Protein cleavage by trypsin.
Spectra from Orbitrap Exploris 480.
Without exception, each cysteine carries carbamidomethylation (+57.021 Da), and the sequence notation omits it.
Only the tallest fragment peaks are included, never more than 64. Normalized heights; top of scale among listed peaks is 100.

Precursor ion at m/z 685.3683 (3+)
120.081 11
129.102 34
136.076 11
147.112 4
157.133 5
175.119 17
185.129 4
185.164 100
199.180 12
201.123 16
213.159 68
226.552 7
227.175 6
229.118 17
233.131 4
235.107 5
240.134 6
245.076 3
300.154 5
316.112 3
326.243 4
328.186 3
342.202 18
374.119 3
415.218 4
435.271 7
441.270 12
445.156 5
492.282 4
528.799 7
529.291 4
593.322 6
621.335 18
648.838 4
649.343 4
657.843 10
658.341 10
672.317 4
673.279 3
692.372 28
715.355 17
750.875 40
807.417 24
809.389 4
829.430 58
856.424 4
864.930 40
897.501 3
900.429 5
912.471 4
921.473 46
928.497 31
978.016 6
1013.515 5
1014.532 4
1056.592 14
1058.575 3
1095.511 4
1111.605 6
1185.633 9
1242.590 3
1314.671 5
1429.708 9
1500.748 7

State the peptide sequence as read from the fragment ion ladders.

Since the precursor at m/z 685.3683 has charge 3+, its neutral mass is 2053.083 Da.

For the y series, read from the C-terminus and start from water plus a proton (19.018):
y1 175.119: +156.101 = R
y3 435.271: +260.152 = a gap consistent with F + L/I
y(n) 621.335: +186.064 = a gap consistent with W, or A + D, or E + G
y(n) 692.372: +71.037 = A
y(n) 829.430: +137.058 = H
y(n) 928.497: +99.067 = V
y(n) 1056.592: +128.095 = K
y(n) 1185.633: +129.041 = E
y(n) 1314.671: +129.038 = E
y(n) 1429.708: +115.037 = D
y(n) 1500.748: +71.040 = A
From: last y ion; to: whole peptide (MH+); difference: 553.34 = an unread stretch

The b-ion series, read from the N-terminus, with a start of 1.007 (one proton):
b2 213.159: +212.152 = a gap consistent with L/I + V
b3 326.243: +113.084 = L/I
b4 441.270: +115.027 = D

Across the two ladders, b 441.270 to the complement of y 1500.748: 113.08 = L/I

Putting the steps together: [gap 212.152]LDLADEEKVHA[gap 186.064][gap 260.152]R. This is not a full sequence. L stands for leucine or isoleucine, which have the same mass.

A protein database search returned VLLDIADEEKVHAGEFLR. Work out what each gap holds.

212.152 = VL (calculated 212.152)
186.064 = GE (calculated 186.064)
260.152 = FL (calculated 260.152)
Its calculated mass is 2053.084 Da, and the precursor gives 2053.083.

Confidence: 99%
Annotation:
a2: 185.164
b2: 213.159
y7: 829.430
y16^2+: 921.473
y13^2+: 750.875
y15^2+: 864.930
y8: 928.497
y6: 692.372
y14^2+: 807.417
int. LLD: 342.202
y5: 621.335
y1: 175.119
int. LD: 229.118
y12^2+: 715.355
int. LD-CO: 201.123
y9: 1056.592
b4: 441.270
int. LL-CO: 199.180
immonium F: 120.081
y11^2+ M+1: 658.341
y11^2+: 657.843
y10: 1185.633
y12: 1429.708
y3: 435.271
y9^2+: 528.799
y13: 1500.748
y17^2+: 978.016
int. LL: 227.175
y10^2+: 593.322
y11: 1314.671
int. DIA: 300.154
int. ADEE: 445.156
int. IA-CO: 157.133
y16-H2O^2+: 912.471
y11-H2O^2+ M+1: 649.343
int. IA: 185.129
y11-H2O^2+: 648.838
y7^2+: 415.218
y15-NH3^2+: 856.424
b3: 326.243
int. DE: 245.076
int. DEE: 374.119
int. ADE: 316.112